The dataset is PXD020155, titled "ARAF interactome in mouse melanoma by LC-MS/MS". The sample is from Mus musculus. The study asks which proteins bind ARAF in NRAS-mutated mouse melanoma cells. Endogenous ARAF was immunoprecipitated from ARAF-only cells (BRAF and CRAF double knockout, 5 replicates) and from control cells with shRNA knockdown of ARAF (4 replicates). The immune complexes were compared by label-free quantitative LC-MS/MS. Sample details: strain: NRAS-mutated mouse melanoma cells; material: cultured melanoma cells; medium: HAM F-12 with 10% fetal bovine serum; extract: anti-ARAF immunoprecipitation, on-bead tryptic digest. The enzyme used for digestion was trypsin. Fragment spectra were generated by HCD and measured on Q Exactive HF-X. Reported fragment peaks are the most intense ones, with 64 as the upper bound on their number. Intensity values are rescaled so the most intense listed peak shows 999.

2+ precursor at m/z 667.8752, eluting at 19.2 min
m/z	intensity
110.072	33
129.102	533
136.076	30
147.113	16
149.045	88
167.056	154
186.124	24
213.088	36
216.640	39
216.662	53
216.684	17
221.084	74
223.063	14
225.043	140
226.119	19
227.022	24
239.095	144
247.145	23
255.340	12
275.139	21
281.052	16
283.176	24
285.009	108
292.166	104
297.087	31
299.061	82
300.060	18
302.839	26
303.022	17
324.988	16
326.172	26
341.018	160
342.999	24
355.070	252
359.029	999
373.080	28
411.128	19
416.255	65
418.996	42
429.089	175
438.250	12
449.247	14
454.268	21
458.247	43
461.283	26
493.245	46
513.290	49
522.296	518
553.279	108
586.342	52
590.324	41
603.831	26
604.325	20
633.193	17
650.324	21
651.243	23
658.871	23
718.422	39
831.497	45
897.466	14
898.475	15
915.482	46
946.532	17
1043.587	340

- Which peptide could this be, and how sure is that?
  YKPDLKEASRK, almost certain, 99%

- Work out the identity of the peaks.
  {"y1-H2O": 129.102, "y9 2+": 522.296, "y9": 1043.587, "b2": 292.166, "y7 2+": 416.255, "y10 2+": 586.342, "y9-H2O 2+": 513.290, "y7": 831.497, "y5": 590.324, "y6": 718.422, "Y immonium": 136.076, "y4": 461.283, "PDL internal": 326.172, "precursor-H2O 2+": 658.871, "KPDL internal": 454.268, "b2-NH3": 275.139, "y8": 946.532, "y1": 147.113}